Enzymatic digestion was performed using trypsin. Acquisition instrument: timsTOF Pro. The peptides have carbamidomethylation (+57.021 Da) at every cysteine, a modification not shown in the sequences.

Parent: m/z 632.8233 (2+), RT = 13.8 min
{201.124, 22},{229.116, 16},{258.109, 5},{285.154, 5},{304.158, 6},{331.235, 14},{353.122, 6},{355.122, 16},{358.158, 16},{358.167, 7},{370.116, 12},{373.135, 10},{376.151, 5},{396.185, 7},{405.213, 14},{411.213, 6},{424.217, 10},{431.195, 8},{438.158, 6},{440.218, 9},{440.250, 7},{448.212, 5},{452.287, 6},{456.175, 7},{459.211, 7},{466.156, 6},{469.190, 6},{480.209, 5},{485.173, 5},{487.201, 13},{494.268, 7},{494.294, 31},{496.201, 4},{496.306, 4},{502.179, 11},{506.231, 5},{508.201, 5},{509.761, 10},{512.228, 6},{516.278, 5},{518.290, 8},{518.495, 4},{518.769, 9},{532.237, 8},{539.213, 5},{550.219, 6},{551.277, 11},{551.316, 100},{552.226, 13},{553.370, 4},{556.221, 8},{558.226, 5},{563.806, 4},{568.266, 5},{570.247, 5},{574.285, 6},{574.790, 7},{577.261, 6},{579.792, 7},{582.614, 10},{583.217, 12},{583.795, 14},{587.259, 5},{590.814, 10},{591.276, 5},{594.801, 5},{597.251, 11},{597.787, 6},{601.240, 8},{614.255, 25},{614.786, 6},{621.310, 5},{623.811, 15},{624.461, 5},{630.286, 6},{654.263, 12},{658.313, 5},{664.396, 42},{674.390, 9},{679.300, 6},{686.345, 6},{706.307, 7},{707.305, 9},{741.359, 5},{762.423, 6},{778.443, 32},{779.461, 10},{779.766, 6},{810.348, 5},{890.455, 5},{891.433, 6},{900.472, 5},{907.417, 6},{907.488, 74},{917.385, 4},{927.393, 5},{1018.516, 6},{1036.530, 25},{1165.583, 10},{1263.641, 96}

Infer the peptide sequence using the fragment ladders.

The 2+ precursor at m/z 632.8233 corresponds to a neutral mass of 1263.632 Da.

From the C-terminus, the y series, with water plus one proton (19.018) as its origin:
y ion 331.235: +312.217 = tentatively R + R
y ion 494.294: +163.059 = Y
y ion 551.316: +57.022 = G
y ion 664.396: +113.080 = L/I
y ion 778.443: +114.047 = N
y ion 907.488: +129.045 = E
y ion 1036.530: +129.042 = E
y ion 1165.583: +129.053 = E
MH+ - last y ion: 99.06 = V

b ions, from the N-terminus, starting at a proton (1.007):
b2 229.116: +228.109 = tentatively D + L/I, or E + V, or M + P, order unknown
b3 358.158: +129.042 = E
b4 487.201: +129.043 = E
b5 601.240: +114.039 = N

The steps fix VEEENLGY<gap 312.217>, where a mass stands for residues that they leave open. Read L as L or I.

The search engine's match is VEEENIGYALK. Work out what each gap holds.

312.217 Da is ALK, whose residues add up to 312.216.
The whole peptide comes to 1263.635 Da, against 1263.632 measured.

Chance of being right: 99%
Marked peaks:
201.12 a2
229.12 b2
285.15 internal NIG
331.24 y3
355.12 internal EEN-H2O
358.16 b3
373.14 internal EEN
405.21 internal IGYA
469.19 b4-H2O
487.20 b4
494.29 y4
502.18 internal EEEN
509.76 y9-H2O++
518.77 y9++
551.32 y5
574.29 y10-H2O++
574.79 y10-H2O++ 13C
601.24 b5
623.81 parent-H2O++
664.40 y6
778.44 y7
890.46 y8-NH3
907.49 y8
917.39 b8-NH3
1018.52 y9-H2O
1036.53 y9
1165.58 y10